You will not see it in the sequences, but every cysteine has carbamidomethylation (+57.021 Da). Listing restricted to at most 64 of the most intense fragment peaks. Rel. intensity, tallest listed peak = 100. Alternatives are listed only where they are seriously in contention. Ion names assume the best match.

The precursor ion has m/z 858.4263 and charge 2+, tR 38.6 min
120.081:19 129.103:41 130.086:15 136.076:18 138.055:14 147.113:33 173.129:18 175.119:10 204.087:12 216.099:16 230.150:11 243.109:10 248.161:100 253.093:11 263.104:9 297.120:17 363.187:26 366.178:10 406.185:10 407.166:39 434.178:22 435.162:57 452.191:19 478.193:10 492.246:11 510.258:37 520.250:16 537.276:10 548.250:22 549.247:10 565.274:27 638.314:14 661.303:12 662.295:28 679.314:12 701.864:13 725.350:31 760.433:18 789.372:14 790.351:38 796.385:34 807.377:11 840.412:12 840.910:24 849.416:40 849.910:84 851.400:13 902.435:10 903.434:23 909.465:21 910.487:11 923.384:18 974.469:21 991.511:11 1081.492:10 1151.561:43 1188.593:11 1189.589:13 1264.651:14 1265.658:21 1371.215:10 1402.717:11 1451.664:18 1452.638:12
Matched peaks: imm F 120.08, y1-H2O 129.10, y1-NH3 130.09, y1 147.11, int(SQ) 216.10, y2-H2O 230.15, int(NQ) 243.11, y2 248.16, int(DH) 253.09, int(FD) 263.10, b3-H2O 297.12, y3 363.19, int(DHL) 366.18, b4-H2O 434.18, b4-NH3 435.16, b4 452.19, int(SQFD) 478.19, y4-H2O 492.25, y4 510.26, a5 537.28, b5-NH3 548.25, b5 565.27, y5 638.31, b6-H2O 661.30, b6-NH3 662.30, b6 679.31, y6 725.35, b7-H2O 789.37, b7-NH3 790.35, y7 796.39, b7 807.38, parent-H2O^2 849.42, parent-NH3^2 849.91, b8-H2O 902.44, b8-NH3 903.43, y8 909.47, b9-NH3 974.47, b9 991.51, y10 1151.56, b11-H2O 1188.59, b11-H2O iso1 1189.59, y11 1264.65, y11 iso1 1265.66, b13-NH3 1451.66
Top hit: QADHLNQLASQFDTK, 0.99
Elemental formula: C73H114N22O26
Calculated monoisotopic mass: 1714.8275 Da
Precursor error: +6.2 ppm
Matched intensity: 78%
Cleavages seen: 11 of 14
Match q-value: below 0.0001
Precursor neutral mass: 1714.838 Da
Stretches of unproven order: Q1-H4

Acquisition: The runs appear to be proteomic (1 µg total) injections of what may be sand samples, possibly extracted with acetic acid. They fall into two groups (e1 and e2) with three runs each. Proteolysis was carried out with trypsin. Fragment ions were generated by HCD.